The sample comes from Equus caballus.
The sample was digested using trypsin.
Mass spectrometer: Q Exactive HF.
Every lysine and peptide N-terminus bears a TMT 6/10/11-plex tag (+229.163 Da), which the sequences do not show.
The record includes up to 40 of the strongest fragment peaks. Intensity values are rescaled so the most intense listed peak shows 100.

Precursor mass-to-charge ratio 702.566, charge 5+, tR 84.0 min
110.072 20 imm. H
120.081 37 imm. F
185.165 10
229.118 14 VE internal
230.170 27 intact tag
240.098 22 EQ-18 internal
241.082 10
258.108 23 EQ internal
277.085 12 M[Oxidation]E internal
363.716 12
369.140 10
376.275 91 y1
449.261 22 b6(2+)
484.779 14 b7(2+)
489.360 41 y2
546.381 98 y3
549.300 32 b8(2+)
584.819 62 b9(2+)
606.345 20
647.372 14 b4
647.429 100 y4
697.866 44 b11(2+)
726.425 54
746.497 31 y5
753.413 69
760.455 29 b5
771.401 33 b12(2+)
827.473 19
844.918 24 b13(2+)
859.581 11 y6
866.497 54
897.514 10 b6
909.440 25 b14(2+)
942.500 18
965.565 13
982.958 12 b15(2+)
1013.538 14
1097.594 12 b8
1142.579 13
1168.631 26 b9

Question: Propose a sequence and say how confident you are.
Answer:
  QFAAIHAEAPEFM[Oxidation]EM[Oxidation]SVEQEILVTGIK (99%)
Apparently also in the isolation window: AFTGFIVEADTPGVQIGR [z=3] - 606.345 b4, 726.425 y7, 753.413 b5, 827.473 y8, 866.497 b6, 942.500 y9, 965.565 b7, 1013.538 y10, 1142.579 y11